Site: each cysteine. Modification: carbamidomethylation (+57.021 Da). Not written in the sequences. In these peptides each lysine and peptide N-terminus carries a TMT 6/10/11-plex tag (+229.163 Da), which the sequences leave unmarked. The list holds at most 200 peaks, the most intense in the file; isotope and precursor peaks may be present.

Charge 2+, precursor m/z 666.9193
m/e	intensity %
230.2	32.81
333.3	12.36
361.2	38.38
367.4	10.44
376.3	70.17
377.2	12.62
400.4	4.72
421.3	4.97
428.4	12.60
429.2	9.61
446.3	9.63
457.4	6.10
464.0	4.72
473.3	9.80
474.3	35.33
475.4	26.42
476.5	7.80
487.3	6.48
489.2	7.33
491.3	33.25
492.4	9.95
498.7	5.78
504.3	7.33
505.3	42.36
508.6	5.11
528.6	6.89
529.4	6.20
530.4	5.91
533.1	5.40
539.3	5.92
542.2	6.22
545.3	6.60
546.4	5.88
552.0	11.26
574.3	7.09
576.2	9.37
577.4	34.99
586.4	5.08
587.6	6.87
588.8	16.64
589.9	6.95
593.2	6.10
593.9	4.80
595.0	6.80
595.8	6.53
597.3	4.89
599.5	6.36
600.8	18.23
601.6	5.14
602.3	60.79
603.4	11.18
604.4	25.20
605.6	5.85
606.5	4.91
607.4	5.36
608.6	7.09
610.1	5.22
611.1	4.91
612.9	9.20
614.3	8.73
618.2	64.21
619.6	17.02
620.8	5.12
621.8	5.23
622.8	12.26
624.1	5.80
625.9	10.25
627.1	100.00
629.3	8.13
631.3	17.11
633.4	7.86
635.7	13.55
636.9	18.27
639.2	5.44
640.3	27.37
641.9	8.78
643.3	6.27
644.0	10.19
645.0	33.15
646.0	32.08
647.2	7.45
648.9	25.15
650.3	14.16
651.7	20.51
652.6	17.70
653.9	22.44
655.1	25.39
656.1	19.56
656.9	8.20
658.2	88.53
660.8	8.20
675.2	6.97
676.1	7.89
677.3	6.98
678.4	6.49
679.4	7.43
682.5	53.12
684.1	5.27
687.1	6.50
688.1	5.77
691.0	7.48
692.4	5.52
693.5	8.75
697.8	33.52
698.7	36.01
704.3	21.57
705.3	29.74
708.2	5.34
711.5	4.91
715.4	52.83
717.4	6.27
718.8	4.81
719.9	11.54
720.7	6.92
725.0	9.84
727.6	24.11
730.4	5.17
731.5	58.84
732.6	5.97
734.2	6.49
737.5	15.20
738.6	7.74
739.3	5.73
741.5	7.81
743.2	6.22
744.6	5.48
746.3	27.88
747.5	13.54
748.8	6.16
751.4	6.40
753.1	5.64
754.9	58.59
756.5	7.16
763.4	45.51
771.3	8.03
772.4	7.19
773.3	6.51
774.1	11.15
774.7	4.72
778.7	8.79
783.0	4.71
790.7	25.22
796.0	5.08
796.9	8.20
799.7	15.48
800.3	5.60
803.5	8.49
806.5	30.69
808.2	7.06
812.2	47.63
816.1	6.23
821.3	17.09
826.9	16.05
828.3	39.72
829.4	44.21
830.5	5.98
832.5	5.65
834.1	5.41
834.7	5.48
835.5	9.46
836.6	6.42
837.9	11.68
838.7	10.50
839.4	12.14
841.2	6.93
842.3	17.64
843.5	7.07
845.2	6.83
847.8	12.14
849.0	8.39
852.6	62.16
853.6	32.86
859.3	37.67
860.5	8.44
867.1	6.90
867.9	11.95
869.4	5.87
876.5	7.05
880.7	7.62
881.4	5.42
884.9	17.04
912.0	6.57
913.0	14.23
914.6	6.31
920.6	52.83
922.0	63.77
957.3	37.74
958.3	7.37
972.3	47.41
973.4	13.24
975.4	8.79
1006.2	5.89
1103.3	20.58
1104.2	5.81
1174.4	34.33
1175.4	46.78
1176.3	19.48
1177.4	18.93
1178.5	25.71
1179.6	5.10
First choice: MLQLLEK
Estimated probability: 99%
Mods: only the fixed ones | Explained intensity: 22% | Bond coverage: 6 of 6 | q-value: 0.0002 | Protein: Ethylmalonyl-CoA decarboxylase (ECHDC1, Q9NTX5) | Location: 83-89 | Taxon: Homo sapiens | Neutral mass: 1331.824 Da | Order not shown by the fragments: none
Matched peaks:
* 333.3 = a1
* 361.2 = b1
* 376.3 = y1
* 377.2 = y1 isotope
* 446.3 = a2
* 474.3 = b2
* 505.3 = y2
* 574.3 = a3
* 602.3 = b3
* 603.4 = b3 isotope
* 618.2 = y3
* 658.2 = precursor-18^2+
* 715.4 = b4
* 731.5 = y4
* 732.6 = y4 isotope
* 828.3 = b5
* 859.3 = y5
* 860.5 = y5 isotope
* 972.3 = y6
* 973.4 = y6 isotope

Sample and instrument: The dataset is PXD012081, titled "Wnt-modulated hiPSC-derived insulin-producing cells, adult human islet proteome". Biological source: Homo sapiens. Experimental condition: run type: fraction series; material: hiPSC-derived pancreatic endocrine cells and adult pancreatic islets (mixed in TMT pool); extract: basic pH reversed-phase peptide fraction. Digestion of the proteins employed trypsin. Run on Orbitrap Fusion, fragmented with CID. Fragment masses are of low resolution, good to about 0.5 m/z.